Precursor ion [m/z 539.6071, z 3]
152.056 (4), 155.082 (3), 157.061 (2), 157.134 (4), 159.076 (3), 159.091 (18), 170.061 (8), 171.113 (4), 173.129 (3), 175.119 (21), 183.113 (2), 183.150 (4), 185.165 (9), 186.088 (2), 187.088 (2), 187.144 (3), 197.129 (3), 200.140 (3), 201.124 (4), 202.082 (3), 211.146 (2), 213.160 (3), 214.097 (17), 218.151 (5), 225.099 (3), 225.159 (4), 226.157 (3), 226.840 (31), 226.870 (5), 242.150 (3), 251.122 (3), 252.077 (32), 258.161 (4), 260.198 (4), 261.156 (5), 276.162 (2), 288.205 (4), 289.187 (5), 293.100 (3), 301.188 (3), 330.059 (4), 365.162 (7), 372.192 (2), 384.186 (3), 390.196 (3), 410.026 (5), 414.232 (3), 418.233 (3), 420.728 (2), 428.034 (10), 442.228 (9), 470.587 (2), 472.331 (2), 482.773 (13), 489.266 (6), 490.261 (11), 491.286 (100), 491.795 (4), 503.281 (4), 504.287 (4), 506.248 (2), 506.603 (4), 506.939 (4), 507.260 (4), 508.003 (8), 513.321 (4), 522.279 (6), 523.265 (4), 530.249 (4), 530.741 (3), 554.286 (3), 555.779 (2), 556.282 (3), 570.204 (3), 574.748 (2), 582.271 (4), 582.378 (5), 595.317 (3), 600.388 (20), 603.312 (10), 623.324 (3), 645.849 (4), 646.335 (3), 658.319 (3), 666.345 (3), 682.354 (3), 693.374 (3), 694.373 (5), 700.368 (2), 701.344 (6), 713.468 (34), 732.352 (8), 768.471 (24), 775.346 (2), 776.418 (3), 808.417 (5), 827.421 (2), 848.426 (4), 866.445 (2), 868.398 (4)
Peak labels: 218.151: y2, 289.187: y3, 418.233: y4, 489.266: y5, 603.312: y6, 732.352: y7, 666.345: y12++, 513.321: b4, 200.140: y2-H2O, 201.124: y2-NH3, 682.354: b6-NH3, 555.779: b9-H2O++, 258.161: a2, 159.091: Imm-W, 556.282: b9-H2O++ iso1
ID: WVKVEGWENAEAAK 0.90
Mods: none | Error: +0.0 ppm | Measured neutral mass: 1615.799 Da | Residues the ladder does not order: W1-V2, K3-V4, E5-W7, A13-K14

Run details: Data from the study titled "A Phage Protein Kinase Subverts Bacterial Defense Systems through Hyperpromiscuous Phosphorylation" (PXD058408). The sample derives from Escherichia coli. The protein sample was treated with trypsin for digestion. For these spectra the fragmentation method was HCD.